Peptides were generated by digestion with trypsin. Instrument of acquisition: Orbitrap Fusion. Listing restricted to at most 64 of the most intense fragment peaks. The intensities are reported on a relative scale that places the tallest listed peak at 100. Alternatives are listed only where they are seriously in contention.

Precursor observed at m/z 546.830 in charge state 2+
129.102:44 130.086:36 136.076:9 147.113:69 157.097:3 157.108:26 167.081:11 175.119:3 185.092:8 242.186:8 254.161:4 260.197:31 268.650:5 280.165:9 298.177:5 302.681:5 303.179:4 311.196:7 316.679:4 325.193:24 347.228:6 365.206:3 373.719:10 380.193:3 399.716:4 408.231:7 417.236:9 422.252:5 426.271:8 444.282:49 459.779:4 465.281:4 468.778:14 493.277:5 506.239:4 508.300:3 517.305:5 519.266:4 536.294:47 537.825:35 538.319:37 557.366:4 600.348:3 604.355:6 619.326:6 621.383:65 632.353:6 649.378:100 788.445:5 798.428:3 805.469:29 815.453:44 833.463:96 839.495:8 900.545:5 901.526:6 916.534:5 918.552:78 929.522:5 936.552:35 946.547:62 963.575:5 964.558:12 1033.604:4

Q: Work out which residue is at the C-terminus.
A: K, lysine.

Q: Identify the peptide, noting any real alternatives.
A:
1) RPPANLPSLK - 99%

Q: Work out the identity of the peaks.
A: y1-H2O+ 129.102, y1-NH3+ 130.086, y1+ 147.113, PS-CO internal 157.097, PS-H2O internal 167.081, PS internal 185.092, y2-H2O+ 242.186, b2+ 254.161, y2+ 260.197, b5++ 268.650, LPS-H2O internal 280.165, LPS internal 298.177, b6-NH3++ 316.679, b6++ 325.193, y3+ 347.228, b7-NH3++ 365.206, b7++ 373.719, PPAN internal 380.193, b8-H2O++ 408.231, b8++ 417.236, b4+ 422.252, y4-H2O+ 426.271, y4+ 444.282, y9-H2O++ 459.779, y9++ 468.778, PPANL internal 493.277, a5+ 508.300, b5-NH3+ 519.266, b5+ 536.294, precursor-H2O++ 537.825, precursor-NH3++ 538.319, y5+ 557.366, a6+ 621.383, b6-NH3+ 632.353, b6+ 649.378, a8+ 805.469, b8-H2O+ 815.453, b8+ 833.463, y8+ 839.495, a9+ 918.552, b9-NH3+ 929.522, y9+ 936.552, b9+ 946.547

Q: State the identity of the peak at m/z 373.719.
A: The annotation at m/z 373.719 is b7++, which stands for the first 7 residues (RPPANLP), charge 2+.

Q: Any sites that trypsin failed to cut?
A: None were missed.

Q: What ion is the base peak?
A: Peak m/z 649.378 -> b6+: the first 6 residues (RPPANL), charge 1+.

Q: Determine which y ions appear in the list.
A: y1, y2, y3, y4, y5, y8 and y9.